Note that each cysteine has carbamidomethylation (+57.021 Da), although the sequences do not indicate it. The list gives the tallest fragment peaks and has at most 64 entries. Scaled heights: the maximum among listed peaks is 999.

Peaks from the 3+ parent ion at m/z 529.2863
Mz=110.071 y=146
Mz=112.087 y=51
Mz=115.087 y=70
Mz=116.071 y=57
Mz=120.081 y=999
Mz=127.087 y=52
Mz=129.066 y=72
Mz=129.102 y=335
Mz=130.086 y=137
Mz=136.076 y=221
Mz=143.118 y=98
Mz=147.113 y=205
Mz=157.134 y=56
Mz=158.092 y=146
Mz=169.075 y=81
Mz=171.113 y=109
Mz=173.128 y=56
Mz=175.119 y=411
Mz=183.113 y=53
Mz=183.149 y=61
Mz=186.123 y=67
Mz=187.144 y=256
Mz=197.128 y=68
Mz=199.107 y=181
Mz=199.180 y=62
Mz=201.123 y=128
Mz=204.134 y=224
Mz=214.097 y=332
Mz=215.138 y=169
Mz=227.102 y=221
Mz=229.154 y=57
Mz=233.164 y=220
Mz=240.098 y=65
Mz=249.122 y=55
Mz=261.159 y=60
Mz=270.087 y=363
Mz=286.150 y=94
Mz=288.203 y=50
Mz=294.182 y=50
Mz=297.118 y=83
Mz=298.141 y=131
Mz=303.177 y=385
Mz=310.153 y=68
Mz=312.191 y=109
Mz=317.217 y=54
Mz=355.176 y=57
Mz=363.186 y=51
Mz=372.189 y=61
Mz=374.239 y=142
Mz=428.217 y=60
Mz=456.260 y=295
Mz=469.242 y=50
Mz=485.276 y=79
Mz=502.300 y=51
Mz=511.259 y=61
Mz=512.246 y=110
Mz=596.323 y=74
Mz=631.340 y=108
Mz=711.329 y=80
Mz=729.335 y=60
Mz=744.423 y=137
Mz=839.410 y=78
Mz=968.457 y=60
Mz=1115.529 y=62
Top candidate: TPLTDNSIIEQGLGK
Conf.: 0.99
Molecular formula: C68H116N18O25
Calculated mass: 1584.8359 Da
Error: +0.7 ppm
Intensity explained: 25%
Backbone bonds with an ion: 10 of 14
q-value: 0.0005
Order not shown by the fragments: T1-P2, T4-S7
What each peak is: 129.102 (y1-H2O), 130.086 (y1-NH3), 147.113 (y1), 171.113 (a2), 186.123 (y2-H2O), 199.107 (b2), 204.134 (y2), 294.182 (b3-H2O), 312.191 (b3), 317.217 (y3), 374.239 (y4), 485.276 (y5-NH3), 502.300 (y5), 631.340 (y6), 711.329 (b7-H2O), 729.335 (b7), 744.423 (y7)

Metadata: For digestion, trypsin was used. Ion dissociation was performed by HCD.